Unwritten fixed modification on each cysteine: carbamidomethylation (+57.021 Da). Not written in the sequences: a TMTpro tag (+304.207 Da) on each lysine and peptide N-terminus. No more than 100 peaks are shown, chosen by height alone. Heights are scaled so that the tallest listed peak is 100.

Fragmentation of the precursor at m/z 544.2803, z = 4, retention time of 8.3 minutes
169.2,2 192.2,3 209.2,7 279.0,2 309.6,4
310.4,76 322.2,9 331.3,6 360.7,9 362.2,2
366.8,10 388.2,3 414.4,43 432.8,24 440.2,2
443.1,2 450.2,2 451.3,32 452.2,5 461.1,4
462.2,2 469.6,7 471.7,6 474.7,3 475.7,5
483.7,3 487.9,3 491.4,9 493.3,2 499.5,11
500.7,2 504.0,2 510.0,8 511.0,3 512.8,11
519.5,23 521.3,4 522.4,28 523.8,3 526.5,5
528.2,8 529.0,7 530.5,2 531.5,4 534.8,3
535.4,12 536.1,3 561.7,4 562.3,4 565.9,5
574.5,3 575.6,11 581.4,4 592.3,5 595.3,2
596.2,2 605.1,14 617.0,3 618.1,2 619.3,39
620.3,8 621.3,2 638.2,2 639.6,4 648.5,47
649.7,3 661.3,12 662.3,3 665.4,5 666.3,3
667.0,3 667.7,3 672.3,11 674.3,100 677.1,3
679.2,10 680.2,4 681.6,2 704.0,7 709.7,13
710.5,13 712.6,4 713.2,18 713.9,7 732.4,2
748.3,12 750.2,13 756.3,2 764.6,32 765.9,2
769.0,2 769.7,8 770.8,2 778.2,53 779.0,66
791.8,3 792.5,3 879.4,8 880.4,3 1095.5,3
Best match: GETSAESEHDAHPAK, 99%
Mods: only the fixed ones
Elemental formula: C79[13C]14H146N22[15N]4O33
Backbone bonds with an ion: 12 of 14
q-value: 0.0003
Source protein: Na(+)/H(+) exchange regulatory cofactor NHE-RF3 (Pdzk1, Q9JIL4)
Organism: Mus musculus
Annotated peaks:
y1: 451.3
y2: 522.4
y3: 619.3
y3^2+: 310.4
y4: 756.3
y5^2+: 414.4
y7^3+: 360.7
y9^2+: 648.5
y9^3+: 432.8
y10^2+: 713.2
y11^2+: 748.3
y11^3+: 499.5
y12^2+: 791.8
b1: 362.2
b2: 491.4
b3: 592.3
b4: 679.2
b5: 750.2
b6: 879.4
b8: 1095.5
b10^2+: 674.3
b11^2+: 709.7
b12^2+: 778.2
b12^3+: 519.5
b14^3+: 575.6
b4-H2O: 661.3
y8^2+ or y14^3+: 605.1
y1 13C: 452.2
y3 13C: 620.3
b4-H2O 13C: 662.3
b4 13C: 680.2
b6 13C: 880.4

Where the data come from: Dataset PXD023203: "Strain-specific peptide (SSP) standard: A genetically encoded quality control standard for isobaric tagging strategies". Species: Mus musculus. The sample: material: liver; mixed channels: liver from 8 mouse strains (129S1/SvImJ, A/J, C57BL/6J, CAST/EiJ, NOD/ShiLtJ, NZO/HlLtJ, PWK/PhJ, WSB/EiJ). Peptides were generated by digestion with trypsin. Spectra were recorded on Orbitrap Eclipse using CID fragmentation. Fragment tolerance: 0.5 m/z.